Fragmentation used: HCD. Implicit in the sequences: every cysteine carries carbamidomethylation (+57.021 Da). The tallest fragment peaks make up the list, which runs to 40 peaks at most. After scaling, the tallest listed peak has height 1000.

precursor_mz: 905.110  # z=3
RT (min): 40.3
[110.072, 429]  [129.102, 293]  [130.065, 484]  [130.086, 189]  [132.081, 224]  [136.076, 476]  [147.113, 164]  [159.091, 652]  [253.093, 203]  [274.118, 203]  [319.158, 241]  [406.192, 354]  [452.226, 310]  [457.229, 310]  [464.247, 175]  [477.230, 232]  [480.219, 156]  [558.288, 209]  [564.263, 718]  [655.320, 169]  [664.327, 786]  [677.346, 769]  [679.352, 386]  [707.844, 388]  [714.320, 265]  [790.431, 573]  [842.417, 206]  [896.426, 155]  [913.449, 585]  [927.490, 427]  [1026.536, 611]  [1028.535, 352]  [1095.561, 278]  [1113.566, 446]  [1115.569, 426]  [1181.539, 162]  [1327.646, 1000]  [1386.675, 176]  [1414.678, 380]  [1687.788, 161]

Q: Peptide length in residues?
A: It has 26 residues.

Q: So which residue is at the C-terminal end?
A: Lysine, K.

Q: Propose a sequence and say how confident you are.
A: KAHDGGIYAISWSPDSTHLLSASGDK
P(correct): 99%

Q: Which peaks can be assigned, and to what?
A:
y1: 147.113
y3: 319.158
y4: 406.192
y5: 477.230
y6: 564.263
y7: 677.346
y8: 790.431
y9: 927.490
y9++: 464.247
y10: 1028.535
y11: 1115.569
y11++: 558.288
y13: 1327.646
y13++: 664.327
y14: 1414.678
y14++: 707.844
y16: 1687.788
b4: 452.226
b7: 679.352
b8: 842.417
b9: 913.449
b9++: 457.229
b10: 1026.536
b11: 1113.566
b13: 1386.675
y1-H2O: 129.102
y1-NH3: 130.086
y6-NH3++: 274.118
y13-H2O++: 655.320
b9-NH3: 896.426
b11-H2O: 1095.561
int(HD): 253.093
immonium H: 110.072
immonium Y: 136.076
immonium W: 159.091